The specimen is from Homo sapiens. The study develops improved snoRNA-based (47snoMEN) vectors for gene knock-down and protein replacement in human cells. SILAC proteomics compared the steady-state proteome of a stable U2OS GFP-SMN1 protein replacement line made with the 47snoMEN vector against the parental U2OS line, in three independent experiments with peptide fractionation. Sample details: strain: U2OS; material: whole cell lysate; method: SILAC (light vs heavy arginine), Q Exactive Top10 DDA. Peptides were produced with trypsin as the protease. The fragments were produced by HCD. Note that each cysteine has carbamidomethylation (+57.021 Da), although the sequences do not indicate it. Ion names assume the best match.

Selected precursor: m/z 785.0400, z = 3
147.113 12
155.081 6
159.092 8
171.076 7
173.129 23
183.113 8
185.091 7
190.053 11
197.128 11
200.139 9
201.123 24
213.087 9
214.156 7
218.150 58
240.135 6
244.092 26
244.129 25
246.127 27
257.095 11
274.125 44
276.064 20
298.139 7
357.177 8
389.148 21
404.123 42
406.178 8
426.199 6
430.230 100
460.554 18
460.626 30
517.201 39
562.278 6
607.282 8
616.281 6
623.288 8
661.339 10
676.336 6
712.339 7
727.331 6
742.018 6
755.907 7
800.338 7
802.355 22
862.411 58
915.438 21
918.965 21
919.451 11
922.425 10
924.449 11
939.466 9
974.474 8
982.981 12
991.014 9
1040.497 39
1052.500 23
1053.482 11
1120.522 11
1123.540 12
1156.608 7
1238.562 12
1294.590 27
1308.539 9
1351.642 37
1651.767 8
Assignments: y1 (147.11), y2 (218.15), y4 (430.23), y7 (802.36), y8 (915.44), y9 (1052.50), y10 (1123.54), y10^2 (562.28), y11 (1238.56), y12 (1351.64), y12^2 (676.34), y16^2 (862.41), y17^2 (918.97), y18^2 (982.98), y19^2 (1040.50), y20^2 (1120.52), b2 (274.13), b3 (389.15), b4 (517.20), y2-18 (200.14), y2-17 (201.12), y18-17^2 (974.47), a2 (246.13), DP-28 internal (185.09), DP internal (213.09), DQ internal (244.09), CD internal (276.06), DQI internal (357.18), CDQ internal (404.12)
Peptide candidates:
  ICDQISDAVLDAHLQ[+0.9840]QDPDAK (confidence 0.55)
  ICDQISDAVLDAHLQQ[+0.9840]DPDAK (confidence 0.45)
Localization is not certain.
Neutral mass: 2352.098 Da